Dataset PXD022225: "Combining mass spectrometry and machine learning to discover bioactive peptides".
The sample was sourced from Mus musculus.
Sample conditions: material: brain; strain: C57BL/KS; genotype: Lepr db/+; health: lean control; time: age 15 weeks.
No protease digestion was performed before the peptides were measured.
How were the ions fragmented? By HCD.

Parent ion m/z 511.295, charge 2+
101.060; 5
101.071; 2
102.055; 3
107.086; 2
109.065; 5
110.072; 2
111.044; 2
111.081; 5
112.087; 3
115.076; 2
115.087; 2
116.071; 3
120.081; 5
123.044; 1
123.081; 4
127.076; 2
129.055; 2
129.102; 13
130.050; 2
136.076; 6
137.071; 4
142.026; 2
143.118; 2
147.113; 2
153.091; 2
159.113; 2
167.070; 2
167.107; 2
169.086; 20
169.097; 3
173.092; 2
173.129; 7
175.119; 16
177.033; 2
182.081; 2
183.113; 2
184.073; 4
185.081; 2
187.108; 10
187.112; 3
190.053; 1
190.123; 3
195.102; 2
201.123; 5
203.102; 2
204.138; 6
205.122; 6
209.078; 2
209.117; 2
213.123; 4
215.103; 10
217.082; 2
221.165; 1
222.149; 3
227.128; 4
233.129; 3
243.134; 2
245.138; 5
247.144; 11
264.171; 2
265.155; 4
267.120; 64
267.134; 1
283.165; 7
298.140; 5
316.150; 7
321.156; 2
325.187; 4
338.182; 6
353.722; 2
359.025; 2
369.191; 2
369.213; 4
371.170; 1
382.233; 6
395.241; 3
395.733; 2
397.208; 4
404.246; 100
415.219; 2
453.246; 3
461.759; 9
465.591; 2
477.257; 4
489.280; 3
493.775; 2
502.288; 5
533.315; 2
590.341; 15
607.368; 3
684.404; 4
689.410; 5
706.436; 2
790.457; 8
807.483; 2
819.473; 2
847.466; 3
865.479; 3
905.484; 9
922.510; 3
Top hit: VDTVLRYR
Estimated confidence: near certain, 99%
Could also be: nothing close
Molecular formula: C45H76N14O13 | Calculated monoisotopic mass: 1020.5716 Da | Organism: Mus musculus
Fragment annotation: {"175.119": "y1", "338.182": "y2", "607.368": "y4", "706.436": "y5", "353.722": "y5++", "807.483": "y6", "404.246": "y6++", "922.510": "y7", "461.759": "y7++", "215.103": "b2", "316.150": "b3", "415.219": "b4", "684.404": "b6", "847.466": "b7", "321.156": "y2-NH3", "477.257": "y3-NH3", "590.341": "y4-NH3", "689.410": "y5-NH3", "790.457": "y6-NH3", "395.241": "y6-H2O++", "395.733": "y6-NH3++", "905.484": "y7-NH3", "453.246": "y7-NH3++", "298.140": "b3-H2O", "397.208": "b4-H2O", "187.108": "a2", "819.473": "a7", "502.288": "p-H2O++", "173.129": "int TV-CO", "183.113": "int TV-H2O", "201.123": "int TV", "217.082": "int DT", "112.087": "imm R-NH3", "136.076": "imm Y"}